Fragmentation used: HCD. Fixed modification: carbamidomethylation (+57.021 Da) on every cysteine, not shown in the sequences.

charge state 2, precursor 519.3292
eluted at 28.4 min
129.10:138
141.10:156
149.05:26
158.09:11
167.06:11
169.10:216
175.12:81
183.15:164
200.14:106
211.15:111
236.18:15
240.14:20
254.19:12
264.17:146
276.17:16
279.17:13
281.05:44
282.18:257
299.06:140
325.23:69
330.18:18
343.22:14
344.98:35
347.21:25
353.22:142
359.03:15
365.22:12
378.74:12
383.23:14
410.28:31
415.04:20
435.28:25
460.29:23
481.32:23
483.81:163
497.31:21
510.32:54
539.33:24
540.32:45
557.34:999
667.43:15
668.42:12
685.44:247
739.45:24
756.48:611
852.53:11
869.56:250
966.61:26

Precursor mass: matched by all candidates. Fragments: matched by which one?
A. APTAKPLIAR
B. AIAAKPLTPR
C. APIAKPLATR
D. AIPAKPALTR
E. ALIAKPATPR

Result: C, APIAKPLATR.

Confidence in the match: confident, 99%
Ions assigned: y1 +R at 175.12, y2 +T at 276.17, y3 +A at 347.21, y4 +L at 460.29, y5 +P at 557.34, y5++ at 279.17, y6 +K at 685.44, y6++ at 343.22, y7 +A at 756.48, y7++ at 378.74, y8 +I at 869.56, y8++ at 435.28, y9 +P at 966.61, y9++ at 483.81, b2 +AP at 169.10, b3 +I at 282.18, b4 +A at 353.22, b5 +K at 481.32, y1-NH3 at 158.09, y3-NH3 at 330.18, y5-H2O at 539.33, y5-NH3 at 540.32, y6-H2O at 667.43, y6-NH3 at 668.42, y7-NH3 at 739.45, y8-NH3 at 852.53, b3-H2O at 264.17, a2 at 141.10, a3 at 254.19, a4 at 325.23, parent-H2O++ at 510.32, PI-CO internal at 183.15, AK internal at 200.14, PI internal at 211.15, PLAT internal at 383.23, PIAK internal at 410.28